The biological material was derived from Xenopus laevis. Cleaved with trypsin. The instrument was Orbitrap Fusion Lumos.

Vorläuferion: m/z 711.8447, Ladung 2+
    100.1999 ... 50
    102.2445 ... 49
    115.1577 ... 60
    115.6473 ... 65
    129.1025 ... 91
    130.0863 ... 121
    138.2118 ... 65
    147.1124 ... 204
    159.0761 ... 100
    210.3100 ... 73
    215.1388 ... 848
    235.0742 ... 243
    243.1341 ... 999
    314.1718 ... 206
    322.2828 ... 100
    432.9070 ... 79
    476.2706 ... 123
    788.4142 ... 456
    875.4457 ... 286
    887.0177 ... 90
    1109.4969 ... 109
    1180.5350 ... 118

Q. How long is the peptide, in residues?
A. Residue count: 13.

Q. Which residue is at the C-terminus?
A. K, lysine.

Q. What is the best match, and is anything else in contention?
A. LEASM(ox)SPSQETVK
Match confidence: 99%
Could also be: none close

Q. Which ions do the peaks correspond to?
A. 129.1025: y1-H2O | 130.0863: y1-NH3 | 147.1124: y1 | 159.0761: int(AS) | 215.1388: a2 | 235.0742: int(SM(ox)) | 243.1341: b2 | 314.1718: b3 | 476.2706: y4 | 788.4142: y7 | 875.4457: y8